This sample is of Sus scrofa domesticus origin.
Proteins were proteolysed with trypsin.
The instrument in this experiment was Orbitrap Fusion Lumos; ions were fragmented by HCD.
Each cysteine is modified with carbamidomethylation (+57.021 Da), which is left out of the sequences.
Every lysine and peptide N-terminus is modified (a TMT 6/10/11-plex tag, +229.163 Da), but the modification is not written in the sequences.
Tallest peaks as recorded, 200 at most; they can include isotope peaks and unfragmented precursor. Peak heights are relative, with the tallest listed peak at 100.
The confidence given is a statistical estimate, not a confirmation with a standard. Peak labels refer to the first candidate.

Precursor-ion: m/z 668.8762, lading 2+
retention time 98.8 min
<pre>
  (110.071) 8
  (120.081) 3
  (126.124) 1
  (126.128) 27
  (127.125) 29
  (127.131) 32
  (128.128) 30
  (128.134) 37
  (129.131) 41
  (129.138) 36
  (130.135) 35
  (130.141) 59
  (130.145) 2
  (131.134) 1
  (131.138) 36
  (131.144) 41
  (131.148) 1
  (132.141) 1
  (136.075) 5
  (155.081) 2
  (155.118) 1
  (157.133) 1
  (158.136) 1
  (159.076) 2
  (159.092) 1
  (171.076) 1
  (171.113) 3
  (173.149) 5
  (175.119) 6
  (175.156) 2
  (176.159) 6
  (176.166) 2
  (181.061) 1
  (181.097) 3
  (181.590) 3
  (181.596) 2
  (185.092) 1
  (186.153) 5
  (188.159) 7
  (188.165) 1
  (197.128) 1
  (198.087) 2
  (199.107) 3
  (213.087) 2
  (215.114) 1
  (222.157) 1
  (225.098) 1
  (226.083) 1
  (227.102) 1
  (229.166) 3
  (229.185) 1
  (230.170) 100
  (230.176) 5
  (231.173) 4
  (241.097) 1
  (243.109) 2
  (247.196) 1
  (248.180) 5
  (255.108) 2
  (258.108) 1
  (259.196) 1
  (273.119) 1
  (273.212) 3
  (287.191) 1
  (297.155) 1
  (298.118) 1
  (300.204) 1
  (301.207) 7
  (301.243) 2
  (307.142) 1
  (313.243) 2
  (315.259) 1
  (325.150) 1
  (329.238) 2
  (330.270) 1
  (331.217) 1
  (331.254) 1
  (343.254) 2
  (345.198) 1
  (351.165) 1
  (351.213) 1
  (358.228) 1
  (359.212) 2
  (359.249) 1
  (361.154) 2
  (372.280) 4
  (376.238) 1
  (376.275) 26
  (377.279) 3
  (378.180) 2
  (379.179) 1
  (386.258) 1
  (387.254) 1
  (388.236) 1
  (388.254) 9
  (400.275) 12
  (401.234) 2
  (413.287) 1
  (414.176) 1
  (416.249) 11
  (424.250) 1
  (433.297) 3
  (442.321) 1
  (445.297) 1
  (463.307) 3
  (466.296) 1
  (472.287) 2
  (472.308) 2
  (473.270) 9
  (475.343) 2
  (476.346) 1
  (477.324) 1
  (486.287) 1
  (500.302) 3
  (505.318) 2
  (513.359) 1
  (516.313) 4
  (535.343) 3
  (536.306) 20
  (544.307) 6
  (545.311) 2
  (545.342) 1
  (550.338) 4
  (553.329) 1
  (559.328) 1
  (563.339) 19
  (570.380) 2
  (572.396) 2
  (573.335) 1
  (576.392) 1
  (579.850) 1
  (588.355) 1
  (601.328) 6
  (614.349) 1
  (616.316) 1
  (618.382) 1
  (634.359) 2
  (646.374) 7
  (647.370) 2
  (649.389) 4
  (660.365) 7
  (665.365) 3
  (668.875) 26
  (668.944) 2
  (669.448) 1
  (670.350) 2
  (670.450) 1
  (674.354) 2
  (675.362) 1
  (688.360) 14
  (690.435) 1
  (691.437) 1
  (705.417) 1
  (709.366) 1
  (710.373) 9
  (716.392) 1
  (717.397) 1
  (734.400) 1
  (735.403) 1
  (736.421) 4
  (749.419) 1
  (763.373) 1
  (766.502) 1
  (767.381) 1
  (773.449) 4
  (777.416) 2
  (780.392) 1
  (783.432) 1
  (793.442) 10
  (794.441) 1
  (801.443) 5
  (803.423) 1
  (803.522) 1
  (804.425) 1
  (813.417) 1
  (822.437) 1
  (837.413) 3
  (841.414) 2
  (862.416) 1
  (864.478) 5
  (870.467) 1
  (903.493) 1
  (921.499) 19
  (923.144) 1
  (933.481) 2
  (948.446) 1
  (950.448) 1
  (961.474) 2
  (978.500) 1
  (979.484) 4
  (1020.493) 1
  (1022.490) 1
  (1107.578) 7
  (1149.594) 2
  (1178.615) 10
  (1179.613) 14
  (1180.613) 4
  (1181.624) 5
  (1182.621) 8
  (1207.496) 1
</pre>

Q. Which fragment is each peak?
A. 376.275: y1 | 536.306: y2 | 649.389: y3 | 736.421: y4 | 793.442: y5 | 864.478: y6 | 921.499: y7 | 416.249: b1 | 473.270: b2 | 544.307: b3 | 601.328: b4 | 688.360: b5 | 801.443: b6 | 961.474: b7 | 359.249: y1-NH3 | 903.493: y7-H2O | 783.432: b6-H2O | 388.254: a1 | 516.313: a3 | 573.335: a4 | 773.449: a6 | 933.481: a7 | 660.365: precursor-NH3(2+) | 668.875: precursor(2+) | 273.119: int GAGS | 361.154: int SIC | 159.092: Imm-W | 230.170: tag ion | 126.124: reporter | 126.128: reporter | 127.125: reporter | 127.131: reporter | 128.128: reporter | 128.134: reporter | 129.131: reporter | 129.138: reporter | 130.135: reporter | 130.141: reporter | 130.145: reporter | 131.134: reporter | 131.138: reporter | 131.144: reporter | 131.148: reporter | 132.141: reporter isotope | 231.173: tag ion isotope | 377.279: y1 isotope | 545.311: b3 isotope | 794.441: y5 isotope

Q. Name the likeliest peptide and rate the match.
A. WGAGSICK [99%]
Another precursor seems to contribute: AVYM[Oxidation]MPTEGDDSSK [z=3] - 400.275: b2 | 463.307: y2 | 550.338: y3 | 563.339: b3 | 665.365: y4 | 710.373: b4 | 780.392: y5 | 837.413: y6 | 841.414: b5